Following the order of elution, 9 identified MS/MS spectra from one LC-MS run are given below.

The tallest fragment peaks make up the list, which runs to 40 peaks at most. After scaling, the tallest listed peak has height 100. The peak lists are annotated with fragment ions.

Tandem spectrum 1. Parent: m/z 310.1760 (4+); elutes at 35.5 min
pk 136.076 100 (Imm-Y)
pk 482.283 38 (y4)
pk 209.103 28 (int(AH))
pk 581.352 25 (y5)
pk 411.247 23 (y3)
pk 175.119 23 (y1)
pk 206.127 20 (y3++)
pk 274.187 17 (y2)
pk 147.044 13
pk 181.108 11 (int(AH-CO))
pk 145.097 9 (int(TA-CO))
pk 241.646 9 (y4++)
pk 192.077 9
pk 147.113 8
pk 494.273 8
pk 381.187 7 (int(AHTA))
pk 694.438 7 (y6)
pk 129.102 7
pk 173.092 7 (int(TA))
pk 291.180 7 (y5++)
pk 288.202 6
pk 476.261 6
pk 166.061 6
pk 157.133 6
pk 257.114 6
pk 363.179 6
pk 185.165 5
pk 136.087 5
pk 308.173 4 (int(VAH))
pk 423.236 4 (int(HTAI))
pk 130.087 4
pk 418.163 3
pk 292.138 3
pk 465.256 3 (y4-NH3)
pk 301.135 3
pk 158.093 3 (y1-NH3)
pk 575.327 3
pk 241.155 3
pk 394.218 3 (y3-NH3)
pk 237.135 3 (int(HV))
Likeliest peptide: YAHTAIVAHVR
ID confidence: secure
Alternatives: none in contention
Mods: none | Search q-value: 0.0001

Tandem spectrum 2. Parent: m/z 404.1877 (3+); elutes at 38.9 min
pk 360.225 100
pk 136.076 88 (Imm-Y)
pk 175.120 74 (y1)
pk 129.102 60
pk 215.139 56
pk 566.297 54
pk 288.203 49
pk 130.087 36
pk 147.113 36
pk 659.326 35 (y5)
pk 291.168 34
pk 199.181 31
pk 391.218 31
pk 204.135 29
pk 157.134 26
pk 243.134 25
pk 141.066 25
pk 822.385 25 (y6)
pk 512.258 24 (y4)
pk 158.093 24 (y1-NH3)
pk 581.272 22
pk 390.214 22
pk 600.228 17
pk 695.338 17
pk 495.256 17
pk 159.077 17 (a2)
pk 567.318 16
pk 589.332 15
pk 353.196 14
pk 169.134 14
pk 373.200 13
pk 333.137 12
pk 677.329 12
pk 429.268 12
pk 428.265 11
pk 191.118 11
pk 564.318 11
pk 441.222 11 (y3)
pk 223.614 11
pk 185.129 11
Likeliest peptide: ADTTYFAHER
ID confidence: secure
Alternatives: none in contention
Mods: none | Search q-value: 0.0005

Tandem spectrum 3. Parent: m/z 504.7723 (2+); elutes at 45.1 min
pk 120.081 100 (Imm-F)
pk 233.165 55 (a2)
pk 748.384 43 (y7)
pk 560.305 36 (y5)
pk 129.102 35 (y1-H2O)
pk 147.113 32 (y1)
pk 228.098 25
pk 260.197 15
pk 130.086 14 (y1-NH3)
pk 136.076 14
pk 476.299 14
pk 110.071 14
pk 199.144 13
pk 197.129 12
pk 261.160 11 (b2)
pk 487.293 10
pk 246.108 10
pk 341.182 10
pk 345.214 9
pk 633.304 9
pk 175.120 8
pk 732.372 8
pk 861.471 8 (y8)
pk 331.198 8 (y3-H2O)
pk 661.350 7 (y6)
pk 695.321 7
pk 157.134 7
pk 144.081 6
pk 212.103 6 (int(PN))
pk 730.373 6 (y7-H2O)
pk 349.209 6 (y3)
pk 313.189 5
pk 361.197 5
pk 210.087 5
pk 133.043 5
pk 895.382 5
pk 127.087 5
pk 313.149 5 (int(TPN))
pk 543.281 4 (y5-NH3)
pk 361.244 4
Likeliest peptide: FLSTPNTTK
ID confidence: secure
Alternatives: none in contention
Mods: none | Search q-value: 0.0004

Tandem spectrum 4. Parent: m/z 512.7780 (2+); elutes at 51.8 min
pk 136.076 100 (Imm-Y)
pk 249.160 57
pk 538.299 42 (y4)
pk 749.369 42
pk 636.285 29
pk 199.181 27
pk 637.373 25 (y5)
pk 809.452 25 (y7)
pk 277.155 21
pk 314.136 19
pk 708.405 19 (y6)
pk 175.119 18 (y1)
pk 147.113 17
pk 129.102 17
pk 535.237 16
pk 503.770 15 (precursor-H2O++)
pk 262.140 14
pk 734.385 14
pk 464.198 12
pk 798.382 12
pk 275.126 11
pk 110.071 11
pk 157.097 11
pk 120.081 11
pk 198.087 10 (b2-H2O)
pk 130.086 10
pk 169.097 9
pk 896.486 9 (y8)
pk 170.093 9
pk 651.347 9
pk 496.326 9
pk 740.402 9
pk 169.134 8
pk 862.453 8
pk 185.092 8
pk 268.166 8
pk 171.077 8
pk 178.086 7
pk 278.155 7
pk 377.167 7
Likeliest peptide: QSTAVSYLR
ID confidence: probable
Alternatives: none in contention
Mods: none | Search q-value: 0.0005

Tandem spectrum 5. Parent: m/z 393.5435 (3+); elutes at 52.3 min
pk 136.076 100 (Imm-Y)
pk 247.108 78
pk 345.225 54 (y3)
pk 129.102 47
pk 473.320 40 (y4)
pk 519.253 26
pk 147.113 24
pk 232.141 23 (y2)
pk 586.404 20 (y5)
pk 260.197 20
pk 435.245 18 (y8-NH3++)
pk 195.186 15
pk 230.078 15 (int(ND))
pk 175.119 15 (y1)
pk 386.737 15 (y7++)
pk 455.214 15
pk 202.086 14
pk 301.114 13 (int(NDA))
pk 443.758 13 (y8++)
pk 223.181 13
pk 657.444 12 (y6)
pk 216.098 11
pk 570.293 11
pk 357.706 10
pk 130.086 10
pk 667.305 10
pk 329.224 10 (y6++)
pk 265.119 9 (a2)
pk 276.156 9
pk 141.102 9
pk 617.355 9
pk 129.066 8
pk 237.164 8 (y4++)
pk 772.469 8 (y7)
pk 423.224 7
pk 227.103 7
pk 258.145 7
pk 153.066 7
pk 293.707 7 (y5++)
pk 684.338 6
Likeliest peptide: EYNDALKLGR
ID confidence: secure
Alternatives: none in contention
Mods: none | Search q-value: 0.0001

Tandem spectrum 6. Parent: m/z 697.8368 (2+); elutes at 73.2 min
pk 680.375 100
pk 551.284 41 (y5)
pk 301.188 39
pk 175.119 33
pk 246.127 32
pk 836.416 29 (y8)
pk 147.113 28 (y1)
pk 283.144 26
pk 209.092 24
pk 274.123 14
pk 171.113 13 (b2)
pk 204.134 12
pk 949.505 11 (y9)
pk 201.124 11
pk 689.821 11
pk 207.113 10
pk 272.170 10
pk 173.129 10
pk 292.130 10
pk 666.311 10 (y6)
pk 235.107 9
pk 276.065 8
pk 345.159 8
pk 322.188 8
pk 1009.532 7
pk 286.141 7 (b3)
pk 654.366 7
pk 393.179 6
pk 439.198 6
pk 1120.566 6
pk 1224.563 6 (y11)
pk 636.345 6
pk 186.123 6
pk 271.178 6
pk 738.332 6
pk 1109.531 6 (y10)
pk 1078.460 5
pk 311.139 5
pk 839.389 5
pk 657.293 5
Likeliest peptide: VADC(cam)LGLDPSGYK
ID confidence: secure
Alternatives: none in contention
Mods: carbamidomethylation on C4 | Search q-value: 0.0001

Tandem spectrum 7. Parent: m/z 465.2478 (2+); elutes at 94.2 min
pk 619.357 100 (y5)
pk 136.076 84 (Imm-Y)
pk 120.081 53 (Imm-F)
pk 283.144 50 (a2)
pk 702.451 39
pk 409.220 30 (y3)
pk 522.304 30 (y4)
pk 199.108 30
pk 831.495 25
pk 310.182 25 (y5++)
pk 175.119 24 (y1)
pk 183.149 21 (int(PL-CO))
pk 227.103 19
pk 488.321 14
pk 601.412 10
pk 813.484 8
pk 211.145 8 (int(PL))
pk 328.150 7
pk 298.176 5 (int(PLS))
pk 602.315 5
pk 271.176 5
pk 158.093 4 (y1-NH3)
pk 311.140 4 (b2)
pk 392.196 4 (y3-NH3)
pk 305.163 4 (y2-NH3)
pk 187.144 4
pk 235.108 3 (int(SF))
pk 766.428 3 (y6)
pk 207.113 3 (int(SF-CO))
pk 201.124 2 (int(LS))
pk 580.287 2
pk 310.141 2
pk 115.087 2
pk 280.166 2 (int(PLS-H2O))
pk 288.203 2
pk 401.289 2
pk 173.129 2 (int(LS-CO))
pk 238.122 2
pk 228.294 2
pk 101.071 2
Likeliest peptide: YFPLSFR
ID confidence: secure
Alternatives: none in contention
Mods: none | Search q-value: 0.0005

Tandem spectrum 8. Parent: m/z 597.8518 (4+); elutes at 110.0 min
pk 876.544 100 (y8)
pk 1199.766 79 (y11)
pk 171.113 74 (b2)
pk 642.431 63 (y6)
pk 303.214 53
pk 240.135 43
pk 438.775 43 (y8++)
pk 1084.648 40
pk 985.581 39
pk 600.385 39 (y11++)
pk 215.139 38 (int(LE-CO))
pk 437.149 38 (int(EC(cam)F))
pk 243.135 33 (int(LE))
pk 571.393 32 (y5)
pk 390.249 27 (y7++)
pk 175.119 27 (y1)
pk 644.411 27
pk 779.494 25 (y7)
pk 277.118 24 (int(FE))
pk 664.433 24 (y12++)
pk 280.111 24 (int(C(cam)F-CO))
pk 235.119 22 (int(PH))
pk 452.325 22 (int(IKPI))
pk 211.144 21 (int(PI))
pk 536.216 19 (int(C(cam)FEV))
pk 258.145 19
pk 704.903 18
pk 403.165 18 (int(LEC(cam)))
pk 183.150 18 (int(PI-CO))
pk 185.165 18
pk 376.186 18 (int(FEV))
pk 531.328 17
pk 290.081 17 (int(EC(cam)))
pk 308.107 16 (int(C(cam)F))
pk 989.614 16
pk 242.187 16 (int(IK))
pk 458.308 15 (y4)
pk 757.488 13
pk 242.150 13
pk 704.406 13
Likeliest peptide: AVLEC(cam)FEVIKPILPHAIALVR
ID confidence: secure
Alternatives: none in contention
Mods: carbamidomethylation on C5 | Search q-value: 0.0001

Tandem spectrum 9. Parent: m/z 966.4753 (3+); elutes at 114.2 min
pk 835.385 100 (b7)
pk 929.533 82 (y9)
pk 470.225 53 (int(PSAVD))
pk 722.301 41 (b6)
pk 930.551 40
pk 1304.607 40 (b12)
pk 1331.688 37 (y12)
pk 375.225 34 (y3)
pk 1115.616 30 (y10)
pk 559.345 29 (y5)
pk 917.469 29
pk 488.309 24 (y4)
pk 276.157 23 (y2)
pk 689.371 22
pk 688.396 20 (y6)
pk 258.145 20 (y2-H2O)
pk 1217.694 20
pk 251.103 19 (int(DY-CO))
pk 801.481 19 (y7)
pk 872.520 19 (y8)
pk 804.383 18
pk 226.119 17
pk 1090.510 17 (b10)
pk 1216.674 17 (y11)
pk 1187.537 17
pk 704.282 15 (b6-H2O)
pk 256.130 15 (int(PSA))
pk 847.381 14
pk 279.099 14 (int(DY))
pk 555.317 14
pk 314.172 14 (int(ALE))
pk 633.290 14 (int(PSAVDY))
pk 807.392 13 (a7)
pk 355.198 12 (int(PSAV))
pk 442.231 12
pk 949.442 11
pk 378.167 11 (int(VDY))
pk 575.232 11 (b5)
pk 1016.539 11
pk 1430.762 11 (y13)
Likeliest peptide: DSEDKFIPSAVDYVDTWGALEALVEK
ID confidence: secure
Alternatives: none in contention
Mods: none | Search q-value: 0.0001

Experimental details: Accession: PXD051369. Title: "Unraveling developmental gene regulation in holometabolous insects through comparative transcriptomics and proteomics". The sample was sourced from Bombyx mori. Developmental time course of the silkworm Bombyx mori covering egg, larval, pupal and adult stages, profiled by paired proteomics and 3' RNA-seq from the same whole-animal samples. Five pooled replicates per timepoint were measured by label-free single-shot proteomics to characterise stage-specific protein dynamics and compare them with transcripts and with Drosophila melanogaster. Cryo-milled whole animals lysed in LDS/DTT, short NuPAGE gel run, in-gel trypsin digestion, C18 StageTips; 50 cm C18 nanoLC, Orbitrap Exploris 480, positive mode, top-20 DDA; MaxQuant LFQ. Experimental condition: material: whole animal; time: egg, freshly laid (white); stage: egg. Protein cleavage by trypsin. Instrument: Orbitrap Exploris 480, HCD.